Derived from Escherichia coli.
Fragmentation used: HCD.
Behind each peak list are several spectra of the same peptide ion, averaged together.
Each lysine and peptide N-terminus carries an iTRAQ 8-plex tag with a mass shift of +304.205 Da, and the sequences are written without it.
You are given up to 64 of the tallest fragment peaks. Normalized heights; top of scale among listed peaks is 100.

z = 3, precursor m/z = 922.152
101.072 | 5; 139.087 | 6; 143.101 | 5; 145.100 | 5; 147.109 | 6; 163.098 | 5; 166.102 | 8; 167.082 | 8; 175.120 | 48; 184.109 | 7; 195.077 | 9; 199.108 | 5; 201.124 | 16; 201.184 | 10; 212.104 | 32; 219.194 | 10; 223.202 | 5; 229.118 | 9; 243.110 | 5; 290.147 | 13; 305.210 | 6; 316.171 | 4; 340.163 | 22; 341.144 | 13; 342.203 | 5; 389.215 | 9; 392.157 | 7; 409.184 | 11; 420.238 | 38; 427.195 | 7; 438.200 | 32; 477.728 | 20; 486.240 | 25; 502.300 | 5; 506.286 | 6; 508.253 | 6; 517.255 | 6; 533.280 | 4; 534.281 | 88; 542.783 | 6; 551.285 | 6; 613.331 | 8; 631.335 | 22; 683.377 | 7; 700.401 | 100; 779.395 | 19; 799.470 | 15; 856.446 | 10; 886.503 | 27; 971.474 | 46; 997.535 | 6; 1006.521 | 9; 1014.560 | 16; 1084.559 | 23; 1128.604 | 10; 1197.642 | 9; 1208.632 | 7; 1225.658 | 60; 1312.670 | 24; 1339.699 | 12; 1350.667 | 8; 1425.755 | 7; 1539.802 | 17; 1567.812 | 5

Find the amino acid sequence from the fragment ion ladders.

For the precursor at m/z 922.152 in charge state 3+, the neutral mass is 2763.434 Da.

Take water plus a proton (19.018) as the start and read the y series from the C-terminus:
y1 175.120: +156.102 = R
y2 290.147: +115.027 = D
y3 389.215: +99.068 = V
y4 502.300: +113.085 = L/I
y6 700.401: +198.101 = a gap consistent with P + T
y7 799.470: +99.069 = V
y8 886.503: +87.033 = S
y9 1014.560: +128.057 = Q
y10 1128.604: +114.044 = N
y11 1225.658: +97.054 = P
y12 1339.699: +114.041 = N
y14 1567.812: +228.113 = a gap consistent with D + L/I, or E + V, or M + P
Taking the last y ion from MH+ leaves 1196.63 = a stretch that the mass alone does not identify

b ladder, read from the N-terminal end, beginning with a proton (1.007):
b1 420.238: +419.231 = D with the terminal +304.21
b2 534.281: +114.043 = N
b3 631.335: +97.054 = P
b5 856.446: +225.111 = a gap consistent with P + Q
b6 971.474: +115.028 = D
b7 1084.559: +113.085 = L/I
b8 1197.642: +113.083 = L/I
b9 1312.670: +115.028 = D
b10 1425.755: +113.085 = L/I
b11 1539.802: +114.047 = N

Result: DNP[225.111 Da]DLLDLNPNQSV[198.101 Da]LVDR, incomplete where a mass is shown. Mass does not tell L from I, so L stands for either.

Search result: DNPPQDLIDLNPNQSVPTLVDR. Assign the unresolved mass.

The gap of 225.111 is PQ, calculated 225.111.
The gap of 198.101 is PT, calculated 198.100.
The peptide's calculated mass is 2763.435 Da.

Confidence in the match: 99%
Annotated peaks:
* 700.401 = y6
* 534.281 = b2
* 1225.658 = y11
* 175.120 = y1
* 971.474 = b6
* 420.238 = b1
* 212.104 = int(NP)
* 438.200 = int(PPQD)
* 886.503 = y8
* 1312.670 = b9
* 1084.559 = b7
* 340.163 = int(PNQ)
* 631.335 = b3
* 1539.802 = b11
* 201.124 = int(DL-CO)
* 1014.560 = y9
* 799.470 = y7
* 341.144 = int(PQD)
* 290.147 = y2
* 1339.699 = y12
* 1128.604 = y10
* 856.446 = b5
* 229.118 = int(DL)
* 1197.642 = b8
* 389.215 = y3
* 613.331 = y11²⁺
* 683.377 = y6-NH3
* 1208.632 = y11-NH3
* 184.109 = int(NP-CO)
* 1425.755 = b10
* 427.195 = int(PNQS)
* 305.210 = whole tag
* 551.285 = int(PPQDL)
* 506.286 = a2
* 997.535 = y9-NH3
* 517.255 = b2-NH3
* 243.110 = int(NQ)
* 342.203 = int(DLI)
* 199.108 = int(PT)
* 101.072 = Q immonium
* 1567.812 = y14
* 502.300 = y4